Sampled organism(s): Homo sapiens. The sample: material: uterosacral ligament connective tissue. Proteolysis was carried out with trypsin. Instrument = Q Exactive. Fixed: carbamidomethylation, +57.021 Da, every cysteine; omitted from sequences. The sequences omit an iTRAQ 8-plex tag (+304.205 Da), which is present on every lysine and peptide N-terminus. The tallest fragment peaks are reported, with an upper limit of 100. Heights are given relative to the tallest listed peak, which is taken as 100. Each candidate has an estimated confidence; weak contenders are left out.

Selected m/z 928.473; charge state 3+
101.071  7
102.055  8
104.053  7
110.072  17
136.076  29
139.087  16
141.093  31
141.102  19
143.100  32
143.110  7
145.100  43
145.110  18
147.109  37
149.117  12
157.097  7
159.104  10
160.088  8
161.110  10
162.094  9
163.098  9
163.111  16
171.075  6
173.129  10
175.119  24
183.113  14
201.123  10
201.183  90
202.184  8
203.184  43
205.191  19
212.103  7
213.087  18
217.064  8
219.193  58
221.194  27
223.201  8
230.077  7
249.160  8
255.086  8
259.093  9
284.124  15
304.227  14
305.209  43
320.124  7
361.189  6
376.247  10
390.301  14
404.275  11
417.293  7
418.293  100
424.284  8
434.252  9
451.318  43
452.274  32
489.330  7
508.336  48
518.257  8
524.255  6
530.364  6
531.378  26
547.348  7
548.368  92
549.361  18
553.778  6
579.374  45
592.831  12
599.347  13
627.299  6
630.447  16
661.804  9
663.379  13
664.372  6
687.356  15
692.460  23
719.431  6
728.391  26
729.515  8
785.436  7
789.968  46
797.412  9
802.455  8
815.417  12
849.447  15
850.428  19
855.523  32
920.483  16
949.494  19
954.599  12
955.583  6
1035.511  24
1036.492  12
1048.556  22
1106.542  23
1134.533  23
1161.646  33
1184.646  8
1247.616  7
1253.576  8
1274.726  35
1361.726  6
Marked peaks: {"102.055": "immonium E", "104.053": "immonium M", "136.076": "immonium Y", "230.077": "int(DGG)", "305.209": "tag ion", "361.189": "int(GGFV)", "390.301": "a1+", "418.293": "b1+", "451.318": "y1+", "508.336": "y2+", "579.374": "y3+", "663.379": "b3+", "692.460": "y4+", "849.447": "b5+", "855.523": "y5+", "920.483": "b6+", "954.599": "y6+", "1035.511": "b7+", "1106.542": "b8+", "1253.576": "b9+"}
Best match: IMNGEADAM(+15.99)SLDGGFVYIAGK
Estimated probability: 0.99
Calculated mass: 2782.4131 Da; Matched intensity: 27%; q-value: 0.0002; Protein: Serotransferrin (TF, P02787); Position in protein: 400-420; Species: Homo sapiens; Measured neutral mass: 2782.397 Da; Residues whose order the peaks leave open: M2-N3, G4-E5, S10-F15